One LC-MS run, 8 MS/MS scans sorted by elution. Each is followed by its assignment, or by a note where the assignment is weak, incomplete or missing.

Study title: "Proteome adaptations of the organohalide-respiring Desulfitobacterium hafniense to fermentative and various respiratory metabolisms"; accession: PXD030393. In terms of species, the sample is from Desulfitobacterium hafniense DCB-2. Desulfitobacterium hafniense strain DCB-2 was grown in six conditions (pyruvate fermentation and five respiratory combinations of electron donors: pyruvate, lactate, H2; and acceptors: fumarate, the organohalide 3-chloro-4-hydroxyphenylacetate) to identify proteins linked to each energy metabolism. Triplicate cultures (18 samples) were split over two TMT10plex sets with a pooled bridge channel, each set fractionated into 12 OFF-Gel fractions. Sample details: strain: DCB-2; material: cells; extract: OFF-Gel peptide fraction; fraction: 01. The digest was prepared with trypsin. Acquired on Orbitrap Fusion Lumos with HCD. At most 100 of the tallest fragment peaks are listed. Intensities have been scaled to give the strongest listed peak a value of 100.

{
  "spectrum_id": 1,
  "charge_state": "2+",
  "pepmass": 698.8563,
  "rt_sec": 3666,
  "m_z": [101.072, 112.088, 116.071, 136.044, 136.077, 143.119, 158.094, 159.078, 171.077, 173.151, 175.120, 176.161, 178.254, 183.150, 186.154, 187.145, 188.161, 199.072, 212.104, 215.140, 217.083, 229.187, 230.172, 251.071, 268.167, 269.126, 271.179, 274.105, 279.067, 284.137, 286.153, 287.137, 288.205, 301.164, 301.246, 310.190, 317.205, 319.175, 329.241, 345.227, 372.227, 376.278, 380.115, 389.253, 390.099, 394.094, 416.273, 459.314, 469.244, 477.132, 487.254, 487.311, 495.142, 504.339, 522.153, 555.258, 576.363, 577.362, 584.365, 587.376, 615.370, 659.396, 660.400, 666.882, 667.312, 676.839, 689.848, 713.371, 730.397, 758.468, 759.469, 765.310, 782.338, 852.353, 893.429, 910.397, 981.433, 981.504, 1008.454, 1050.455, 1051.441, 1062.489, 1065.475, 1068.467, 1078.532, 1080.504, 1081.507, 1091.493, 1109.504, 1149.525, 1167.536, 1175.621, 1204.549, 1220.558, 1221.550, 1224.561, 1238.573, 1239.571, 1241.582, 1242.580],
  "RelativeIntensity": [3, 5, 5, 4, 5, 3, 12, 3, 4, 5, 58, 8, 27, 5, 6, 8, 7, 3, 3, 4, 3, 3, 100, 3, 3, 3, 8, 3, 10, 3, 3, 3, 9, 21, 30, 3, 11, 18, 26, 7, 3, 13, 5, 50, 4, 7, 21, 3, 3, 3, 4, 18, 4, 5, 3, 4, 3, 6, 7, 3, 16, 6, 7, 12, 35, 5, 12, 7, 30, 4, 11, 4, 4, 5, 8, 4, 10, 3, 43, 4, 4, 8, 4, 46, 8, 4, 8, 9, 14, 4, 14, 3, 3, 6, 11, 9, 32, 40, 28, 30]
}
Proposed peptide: [TMT6plex]-VSAQDM[Dioxidation]DTLR
Estimated probability: 0.90
Formula: C53[13C]4H98N15[15N]O22S
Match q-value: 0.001
Protein: Alanine--tRNA ligase (alaS, Q24UT2)
Marked peaks: Imm-Q (101.07), Imm-R-NH3 (112.09), y1-NH3 (158.09), internal SA (159.08), y1 (175.12), internal TL-CO (187.15), internal DT-H2O (199.07), internal TL (215.14), internal DT (217.08), tag ion (230.17), internal DM[Dioxidation]-CO (251.07), internal SAQ-H2O (269.13), y2-NH3 (271.18), internal DM[Dioxidation] (279.07), internal SAQ (287.14), y2 (288.21), a1 (301.25), b1 (329.24), y3-NH3 (372.23), internal M[Dioxidation]DT (380.12), y3 (389.25), internal DM[Dioxidation]D (394.09), b2 (416.27), a3 (459.31), y4-NH3 (487.25), b3 (487.31), internal DM[Dioxidation]DT (495.14), internal QDM[Dioxidation]D (522.15), a4 (587.38), b4 (615.37), y5 (667.31), parent-H2O(2+) (689.85), b5-NH3 (713.37), b5 (730.40), y6-NH3 (765.31), y6 (782.34), b6 (893.43), y7 (910.40), y8 (981.43), b7 (1008.45), y9-H2O (1050.46), y9-NH3 (1051.44), y9 (1068.47), a8 (1081.51), b8-H2O (1091.49), b8 (1109.50)

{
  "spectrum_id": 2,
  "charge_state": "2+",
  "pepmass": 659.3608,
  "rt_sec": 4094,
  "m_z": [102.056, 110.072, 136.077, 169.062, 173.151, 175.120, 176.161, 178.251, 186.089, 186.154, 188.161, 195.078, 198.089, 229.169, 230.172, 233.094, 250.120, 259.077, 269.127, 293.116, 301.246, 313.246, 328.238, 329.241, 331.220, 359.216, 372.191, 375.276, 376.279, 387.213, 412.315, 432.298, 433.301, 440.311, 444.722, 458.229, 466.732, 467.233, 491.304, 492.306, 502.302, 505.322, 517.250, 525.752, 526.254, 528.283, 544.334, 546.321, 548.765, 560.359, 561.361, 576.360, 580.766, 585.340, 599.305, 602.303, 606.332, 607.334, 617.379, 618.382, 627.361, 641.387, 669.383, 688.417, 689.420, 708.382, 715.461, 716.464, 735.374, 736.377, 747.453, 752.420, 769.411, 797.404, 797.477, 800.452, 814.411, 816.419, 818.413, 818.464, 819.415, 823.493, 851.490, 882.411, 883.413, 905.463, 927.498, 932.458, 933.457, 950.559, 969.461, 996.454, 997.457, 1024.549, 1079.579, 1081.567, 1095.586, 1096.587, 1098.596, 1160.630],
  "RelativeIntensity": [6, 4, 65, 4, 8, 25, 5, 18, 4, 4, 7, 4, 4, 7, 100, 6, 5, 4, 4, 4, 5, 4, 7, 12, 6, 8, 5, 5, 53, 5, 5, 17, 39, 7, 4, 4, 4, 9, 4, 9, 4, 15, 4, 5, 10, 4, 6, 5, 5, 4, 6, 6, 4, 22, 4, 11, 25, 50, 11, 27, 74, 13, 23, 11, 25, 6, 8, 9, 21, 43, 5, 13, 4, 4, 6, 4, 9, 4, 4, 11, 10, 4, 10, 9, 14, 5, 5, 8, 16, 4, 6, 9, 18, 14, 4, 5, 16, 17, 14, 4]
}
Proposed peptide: [TMT6plex]-PLGGDM[Oxidation]VVER
Estimated probability: 0.30
Competing matches: something else (prob. 0.70)
Marked peaks: Imm-E (102.06), y1 (175.12), tag ion (230.17), a2 (412.32), b2 (440.31), y4 (502.30), y5-CH4SO (585.34), parent-CH4SO(2+) (627.36), a5 (641.39), b5 (669.38), b6-CH4SO (752.42), y8-CH4SO (814.41), b6 (816.42), b7-CH4SO (851.49), y9-CH4SO (927.50), b8-CH4SO (950.56)

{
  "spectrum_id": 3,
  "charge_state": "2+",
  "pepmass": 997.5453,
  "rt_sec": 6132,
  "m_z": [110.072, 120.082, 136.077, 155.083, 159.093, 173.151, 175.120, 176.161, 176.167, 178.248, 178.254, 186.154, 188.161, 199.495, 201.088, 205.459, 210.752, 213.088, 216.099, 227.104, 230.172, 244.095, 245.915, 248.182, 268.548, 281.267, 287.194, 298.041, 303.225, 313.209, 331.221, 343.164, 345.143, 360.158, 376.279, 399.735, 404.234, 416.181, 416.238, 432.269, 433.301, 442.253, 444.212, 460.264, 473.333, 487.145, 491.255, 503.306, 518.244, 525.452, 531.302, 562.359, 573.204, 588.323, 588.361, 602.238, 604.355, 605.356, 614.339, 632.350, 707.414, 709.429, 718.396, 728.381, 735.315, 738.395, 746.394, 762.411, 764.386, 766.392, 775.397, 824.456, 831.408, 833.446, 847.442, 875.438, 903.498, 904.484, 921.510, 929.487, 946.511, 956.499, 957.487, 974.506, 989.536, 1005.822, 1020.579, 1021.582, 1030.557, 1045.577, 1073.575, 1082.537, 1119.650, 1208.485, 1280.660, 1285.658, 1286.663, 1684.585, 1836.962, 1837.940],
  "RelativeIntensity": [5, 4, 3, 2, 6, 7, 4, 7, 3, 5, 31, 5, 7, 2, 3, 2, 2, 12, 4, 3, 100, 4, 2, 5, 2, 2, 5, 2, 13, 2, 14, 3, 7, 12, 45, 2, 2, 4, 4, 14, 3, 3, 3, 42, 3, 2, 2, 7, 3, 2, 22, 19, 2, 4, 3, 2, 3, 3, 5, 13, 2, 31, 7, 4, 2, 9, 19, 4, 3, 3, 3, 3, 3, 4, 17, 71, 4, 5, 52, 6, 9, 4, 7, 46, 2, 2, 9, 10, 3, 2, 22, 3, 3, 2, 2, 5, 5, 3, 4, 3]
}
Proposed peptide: [TMT6plex]-TEATNEVVPDFWK[TMT6plex]
Estimated probability: 0.99
Formula: C86[13C]8H142N18[15N]2O27
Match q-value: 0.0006
Protein: Electron-transferring-flavoprotein dehydrogenase (Dhaf_2774, B8FX79)
Marked peaks: Imm-F (120.08), Imm-W (159.09), internal EA (201.09), internal PD (213.09), internal TN (216.10), tag ion (230.17), internal NE (244.10), a1 (303.23), b1 (331.22), internal NEV (343.16), internal TNE (345.14), internal PDF (360.16), y1 (376.28), internal EATN (416.18), a2 (432.27), b2-H2O (442.25), internal TNEV (444.21), b2 (460.26), a3 (503.31), b3 (531.30), y2 (562.36), a4 (604.36), b4-H2O (614.34), b4 (632.35), y3 (709.43), a5 (718.40), b5-H2O (728.38), b5 (746.39), y4 (824.46), a6 (847.44), b6 (875.44), y5-H2O (903.50), y5-NH3 (904.48), y5 (921.51), a7 (946.51), b7-H2O (956.50), b7-NH3 (957.49), b7 (974.51), y6 (1020.58), y6 13C (1021.58), a8 (1045.58), b8 (1073.58), y7 (1119.65), b10 (1285.66), b10 13C (1286.66)

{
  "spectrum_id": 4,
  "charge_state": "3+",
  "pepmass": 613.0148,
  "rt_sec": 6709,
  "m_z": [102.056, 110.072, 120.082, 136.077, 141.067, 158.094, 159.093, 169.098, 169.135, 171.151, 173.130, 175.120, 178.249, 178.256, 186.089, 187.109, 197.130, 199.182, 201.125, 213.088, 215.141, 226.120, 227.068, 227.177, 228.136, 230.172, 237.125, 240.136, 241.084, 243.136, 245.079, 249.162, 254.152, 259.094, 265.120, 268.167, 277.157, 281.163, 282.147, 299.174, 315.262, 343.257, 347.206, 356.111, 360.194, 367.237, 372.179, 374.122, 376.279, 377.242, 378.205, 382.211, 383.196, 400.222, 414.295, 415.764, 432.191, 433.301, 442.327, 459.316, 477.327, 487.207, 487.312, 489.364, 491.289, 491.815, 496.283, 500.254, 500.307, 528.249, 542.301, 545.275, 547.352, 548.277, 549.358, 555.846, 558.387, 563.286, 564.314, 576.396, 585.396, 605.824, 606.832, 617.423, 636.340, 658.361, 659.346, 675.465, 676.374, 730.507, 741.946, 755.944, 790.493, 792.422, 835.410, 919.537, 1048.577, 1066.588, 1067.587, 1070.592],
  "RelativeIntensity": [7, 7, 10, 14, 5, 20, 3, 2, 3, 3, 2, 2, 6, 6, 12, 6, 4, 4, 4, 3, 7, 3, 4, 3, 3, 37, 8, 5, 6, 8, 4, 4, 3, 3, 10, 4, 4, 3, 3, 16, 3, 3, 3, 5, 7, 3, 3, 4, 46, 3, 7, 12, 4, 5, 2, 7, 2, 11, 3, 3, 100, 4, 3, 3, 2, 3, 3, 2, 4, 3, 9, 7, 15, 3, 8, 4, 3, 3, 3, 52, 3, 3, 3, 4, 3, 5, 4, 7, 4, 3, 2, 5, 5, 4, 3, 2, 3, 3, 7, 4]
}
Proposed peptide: NALTYLLEEDVVTK[TMT6plex]
Estimated probability: 0.99
Formula: C80[13C]4H138N17[15N]O27
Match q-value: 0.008
Protein: Large ribosomal subunit protein bL17 (rplQ, B8G1Z5)
Marked peaks: Imm-E (102.06), Imm-Y (136.08), a2 (158.09), internal VT-CO (173.13), b2 (186.09), internal LT-H2O (197.13), internal LL-CO (199.18), internal VT (201.13), internal LT (215.14), internal ED-H2O (227.07), internal LL (227.18), tag ion (230.17), internal TY-CO (237.13), internal EE-H2O (241.08), internal LE (243.14), internal ED (245.08), internal YL-CO (249.16), internal EE (259.09), internal TY (265.12), internal YL (277.16), b3-H2O (281.16), b3-NH3 (282.15), b3 (299.17), internal EED-H2O (356.11), internal LTY-H2O (360.19), internal LEE (372.18), internal EED (374.12), y1 (376.28), internal LTY (378.21), b4-H2O (382.21), b4-NH3 (383.20), b4 (400.22), y2-H2O (459.32), y2 (477.33), internal LEED (487.21), internal LTYL (491.29), b5-H2O (545.28), y3-H2O (558.39), b5 (563.29), y3 (576.40), b6-H2O (658.36), b6-NH3 (659.35), y4 (675.47), b6 (676.37), y5 (790.49), y6 (919.54), y7 (1048.58)

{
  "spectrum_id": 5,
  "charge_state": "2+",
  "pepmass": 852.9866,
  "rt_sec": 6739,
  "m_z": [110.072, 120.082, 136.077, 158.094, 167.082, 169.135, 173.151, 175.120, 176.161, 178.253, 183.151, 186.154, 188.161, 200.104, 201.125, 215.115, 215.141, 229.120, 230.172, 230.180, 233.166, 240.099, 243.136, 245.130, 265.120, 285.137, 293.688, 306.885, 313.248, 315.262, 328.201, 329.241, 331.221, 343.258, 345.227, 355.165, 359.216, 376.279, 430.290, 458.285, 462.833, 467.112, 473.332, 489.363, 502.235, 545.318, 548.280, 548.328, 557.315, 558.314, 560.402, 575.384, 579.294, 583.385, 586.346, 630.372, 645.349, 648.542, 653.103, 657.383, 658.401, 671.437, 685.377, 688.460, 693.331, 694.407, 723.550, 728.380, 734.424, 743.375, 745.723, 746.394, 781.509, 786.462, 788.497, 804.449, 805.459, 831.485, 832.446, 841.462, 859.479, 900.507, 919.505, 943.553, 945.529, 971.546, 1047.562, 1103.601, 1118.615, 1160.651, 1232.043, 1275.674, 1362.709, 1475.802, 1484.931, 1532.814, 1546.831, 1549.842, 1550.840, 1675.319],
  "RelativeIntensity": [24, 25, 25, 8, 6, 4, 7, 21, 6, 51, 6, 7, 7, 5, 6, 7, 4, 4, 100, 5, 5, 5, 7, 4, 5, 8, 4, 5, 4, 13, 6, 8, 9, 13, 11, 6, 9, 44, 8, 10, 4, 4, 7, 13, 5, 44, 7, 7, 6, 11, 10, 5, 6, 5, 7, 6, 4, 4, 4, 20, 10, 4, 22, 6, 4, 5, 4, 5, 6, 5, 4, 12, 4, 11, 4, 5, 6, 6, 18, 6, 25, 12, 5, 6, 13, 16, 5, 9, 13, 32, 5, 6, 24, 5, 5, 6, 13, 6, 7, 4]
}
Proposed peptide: [TMT6plex]-ISDIQNAFIELGR
Estimated probability: 0.99
Formula: C73[13C]4H126N19[15N]O23
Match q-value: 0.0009
Protein: site-specific DNA-methyltransferase (adenine-specific) (Dhaf_3954, B8FSH9)
Marked peaks: Imm-F (120.08), y1-NH3 (158.09), y1 (175.12), y2-NH3 (215.12), tag ion (230.17), a1 (315.26), y3-NH3 (328.20), b1 (343.26), y3 (345.23), b2 (430.29), b3 (545.32), b4 (658.40), y6 (734.42), b5 (786.46), y7 (805.46), b6 (900.51), y8 (919.51), a7 (943.55), b7 (971.55), y9 (1047.56), b8 (1118.62), y10 (1160.65), y11 (1275.67), y12 (1362.71)

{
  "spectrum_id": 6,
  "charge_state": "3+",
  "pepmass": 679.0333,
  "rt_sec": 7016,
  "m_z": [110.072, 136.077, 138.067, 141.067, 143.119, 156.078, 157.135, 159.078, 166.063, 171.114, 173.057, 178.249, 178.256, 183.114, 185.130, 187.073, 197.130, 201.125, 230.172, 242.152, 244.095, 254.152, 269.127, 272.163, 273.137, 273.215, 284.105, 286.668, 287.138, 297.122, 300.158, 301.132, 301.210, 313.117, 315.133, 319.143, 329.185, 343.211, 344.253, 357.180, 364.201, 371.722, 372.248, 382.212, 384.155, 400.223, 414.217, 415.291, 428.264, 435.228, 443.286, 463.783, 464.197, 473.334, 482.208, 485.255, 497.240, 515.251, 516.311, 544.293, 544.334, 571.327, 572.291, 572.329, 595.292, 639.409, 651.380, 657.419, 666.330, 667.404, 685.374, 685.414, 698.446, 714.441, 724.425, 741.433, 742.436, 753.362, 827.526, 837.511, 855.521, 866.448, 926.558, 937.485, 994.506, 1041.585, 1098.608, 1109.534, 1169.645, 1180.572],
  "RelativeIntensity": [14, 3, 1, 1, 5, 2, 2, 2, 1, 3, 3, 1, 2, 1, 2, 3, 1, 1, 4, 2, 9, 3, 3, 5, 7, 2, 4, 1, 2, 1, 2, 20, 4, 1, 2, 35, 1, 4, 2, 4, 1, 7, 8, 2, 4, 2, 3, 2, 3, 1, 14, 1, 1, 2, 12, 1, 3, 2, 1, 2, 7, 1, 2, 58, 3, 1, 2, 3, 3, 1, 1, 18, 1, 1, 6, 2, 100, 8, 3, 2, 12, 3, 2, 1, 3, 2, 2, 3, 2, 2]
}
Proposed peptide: [TMT6plex]-AAAELGLADGAISAIYHY
Estimated probability: 0.99
Formula: C90[13C]4H144N21[15N]O28
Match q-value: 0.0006
Protein: Basic membrane lipoprotein (Dhaf_2259, B8FSS9)
Marked peaks: Imm-H (110.07), Imm-Y (136.08), internal SA-H2O (141.07), internal LG-CO (143.12), internal LA-CO (157.14), internal SA (159.08), internal LG (171.11), internal DG (173.06), internal IS-H2O (183.11), internal LA (185.13), internal AD (187.07), internal IS (201.13), tag ion (230.17), internal GLA (242.15), internal ADG (244.10), internal AIS-H2O (254.15), internal AIS (272.16), a1 (273.22), internal ELG (300.16), y2-H2O (301.13), b1 (301.21), internal ADGA (315.13), y2 (319.14), internal GAIS (329.19), a2 (344.25), internal GLAD (357.18), b2 (372.25), internal IYH (414.22), a3 (415.29), internal SAIY (435.23), b3 (443.29), y3-H2O (464.20), y3 (482.21), internal AIYH (485.26), a4 (544.33), b4 (572.33), y4 (595.29), a5 (657.42), y5 (666.33), b5-H2O (667.40), b5 (685.41), a6 (714.44), b6-H2O (724.43), b6 (742.44), y6 (753.36), a7 (827.53), b7-H2O (837.51), b7 (855.52), y7 (866.45), b8 (926.56), y8 (937.49), y9 (994.51), b9 (1041.59), b10 (1098.61), y10 (1109.53), b11 (1169.65), y11 (1180.57)

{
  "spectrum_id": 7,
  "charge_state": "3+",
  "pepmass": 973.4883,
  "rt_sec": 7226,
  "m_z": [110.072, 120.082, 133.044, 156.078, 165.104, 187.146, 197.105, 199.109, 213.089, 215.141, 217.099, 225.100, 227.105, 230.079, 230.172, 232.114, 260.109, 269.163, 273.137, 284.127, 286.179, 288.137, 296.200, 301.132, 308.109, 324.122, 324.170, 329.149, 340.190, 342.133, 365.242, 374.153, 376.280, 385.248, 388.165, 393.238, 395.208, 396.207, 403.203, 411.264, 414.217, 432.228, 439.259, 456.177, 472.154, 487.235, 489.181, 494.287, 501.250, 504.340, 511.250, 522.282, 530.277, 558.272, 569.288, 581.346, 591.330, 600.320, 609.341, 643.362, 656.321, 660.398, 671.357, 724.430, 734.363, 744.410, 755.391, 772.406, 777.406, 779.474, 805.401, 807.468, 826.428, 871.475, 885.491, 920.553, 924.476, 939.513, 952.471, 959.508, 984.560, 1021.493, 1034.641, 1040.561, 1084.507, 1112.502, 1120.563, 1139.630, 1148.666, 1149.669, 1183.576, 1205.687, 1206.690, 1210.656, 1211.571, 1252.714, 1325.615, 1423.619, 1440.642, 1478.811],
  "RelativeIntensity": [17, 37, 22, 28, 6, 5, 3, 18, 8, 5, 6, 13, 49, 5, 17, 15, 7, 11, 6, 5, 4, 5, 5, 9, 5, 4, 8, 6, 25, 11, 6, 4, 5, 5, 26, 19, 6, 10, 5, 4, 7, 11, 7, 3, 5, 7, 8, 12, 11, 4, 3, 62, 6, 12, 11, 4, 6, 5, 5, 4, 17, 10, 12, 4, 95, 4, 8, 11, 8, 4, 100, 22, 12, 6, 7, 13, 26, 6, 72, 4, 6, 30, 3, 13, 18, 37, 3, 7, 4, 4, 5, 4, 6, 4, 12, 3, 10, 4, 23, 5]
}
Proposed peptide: [TMT6plex]-YEPDAFC[Carbamidomethyl]VNDPELVTLAVSHYLH
Estimated probability: 0.99
Formula: C130[13C]4H197N30[15N]O40S
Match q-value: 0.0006
Protein: Hydrogen:quinone oxidoreductase (Dhaf_2742, B8FWF6)
Marked peaks: Imm-H (110.07), Imm-F (120.08), Imm-C(cam) (133.04), y1 (156.08), internal TL-CO (187.15), internal SH-CO (197.11), internal EP-CO (199.11), internal PD (213.09), internal TL (215.14), internal SH (225.10), internal EP (227.11), internal ND (230.08), tag ion (230.17), internal C[Carbamidomethyl]V-CO (232.11), internal C[Carbamidomethyl]V (260.11), y2 (269.16), internal HY-CO (273.14), internal PDA (284.13), internal TLA (286.18), internal HY (301.13), internal FC[Carbamidomethyl] (308.11), internal EPD-H2O (324.12), internal VSH (324.17), internal VND (329.15), internal PEL (340.19), internal EPD (342.13), a1 (365.24), internal C[Carbamidomethyl]VN (374.15), internal VTLA (385.25), internal SHY (388.17), b1 (393.24), internal AVSH (395.21), y3-H2O (414.22), y3 (432.23), internal PELV (439.26), internal NDPE (456.18), internal VSHY (487.24), internal C[Carbamidomethyl]VND (489.18), a2 (494.29), internal SHYL (501.25), b2 (522.28), y4 (569.29), y5 (656.32), b4 (734.36), y6 (755.39), a5 (777.41), b5 (805.40), y7 (826.43), a6 (924.48), y8 (939.51), b6 (952.47), y9 (1040.56), a7 (1084.51), b7 (1112.50), y10 (1139.63), a8 (1183.58), b8 (1211.57), y11 (1252.71), b9 (1325.62), b10-NH3 (1423.62), b10 (1440.64), y13 (1478.81)

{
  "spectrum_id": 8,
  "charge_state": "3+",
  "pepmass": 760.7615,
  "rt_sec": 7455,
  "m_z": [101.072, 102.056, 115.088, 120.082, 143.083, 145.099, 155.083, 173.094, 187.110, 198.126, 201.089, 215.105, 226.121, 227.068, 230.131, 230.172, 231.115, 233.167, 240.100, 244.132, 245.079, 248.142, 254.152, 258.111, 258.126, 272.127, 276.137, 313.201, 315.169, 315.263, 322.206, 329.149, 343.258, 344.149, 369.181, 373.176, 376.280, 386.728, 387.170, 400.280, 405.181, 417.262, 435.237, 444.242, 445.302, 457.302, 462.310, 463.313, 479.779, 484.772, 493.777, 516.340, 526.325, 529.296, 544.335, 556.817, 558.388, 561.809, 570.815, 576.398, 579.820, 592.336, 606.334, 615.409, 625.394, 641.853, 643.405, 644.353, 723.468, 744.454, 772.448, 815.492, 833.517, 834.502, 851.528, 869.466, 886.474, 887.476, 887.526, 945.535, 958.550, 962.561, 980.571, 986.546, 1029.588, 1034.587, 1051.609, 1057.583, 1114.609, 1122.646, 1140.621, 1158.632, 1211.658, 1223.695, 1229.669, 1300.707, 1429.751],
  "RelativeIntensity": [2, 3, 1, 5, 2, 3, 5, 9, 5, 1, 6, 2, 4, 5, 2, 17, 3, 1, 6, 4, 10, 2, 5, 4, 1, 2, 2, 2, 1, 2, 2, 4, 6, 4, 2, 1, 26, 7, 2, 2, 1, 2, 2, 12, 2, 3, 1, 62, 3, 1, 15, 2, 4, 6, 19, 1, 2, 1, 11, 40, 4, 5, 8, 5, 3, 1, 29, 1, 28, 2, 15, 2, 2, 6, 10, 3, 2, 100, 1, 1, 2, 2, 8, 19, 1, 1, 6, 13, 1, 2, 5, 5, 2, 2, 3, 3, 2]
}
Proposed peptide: [TMT6plex]-IGGSVEDVATAAEQFLSK[TMT6plex]
Estimated probability: 0.99
Formula: C95[13C]8H168N22[15N]2O33
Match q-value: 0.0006
Protein: Band 7 protein (Dhaf_3314, B8G2I2)
Marked peaks: Imm-Q (101.07), Imm-E (102.06), internal AA-CO (115.09), Imm-F (120.08), internal AA (143.08), internal AT-CO (145.10), internal AT-H2O (155.08), internal AT (173.09), internal SV (187.11), internal AE (201.09), internal DV (215.11), internal GSV-H2O (226.12), internal ED-H2O (227.07), tag ion (230.17), internal EQ-H2O (240.10), internal GSV (244.13), internal ED (245.08), internal QF-CO (248.14), internal EQ (258.11), internal AAE (272.13), internal QF (276.14), internal ATAA (315.17), a1 (315.26), internal AEQ (329.15), b1 (343.26), internal VED (344.15), internal GSVE (373.18), y1 (376.28), internal EQF-H2O (387.17), b2 (400.28), internal EQF (405.18), y5-H2O(2+) (417.26), y2-H2O (445.30), b3 (457.30), y2 (463.31), a4 (516.34), b4-H2O (526.33), b4 (544.34), y3-H2O (558.39), y3 (576.40), a5 (615.41), b5-H2O (625.39), b5 (643.41), y4 (723.47), a6 (744.45), b6 (772.45), y5-H2O (833.52), y5-NH3 (834.50), y5 (851.53), b7-H2O (869.47), b7 (887.48), a8 (958.55), y6-H2O (962.56), y6 (980.57), b8 (986.55), a9 (1029.59), y7-NH3 (1034.59), y7 (1051.61), b9 (1057.58), y8 (1122.65), b10-H2O (1140.62), b10 (1158.63), b11-H2O (1211.66), y9 (1223.70), b11 (1229.67), b12 (1300.71), b13 (1429.75)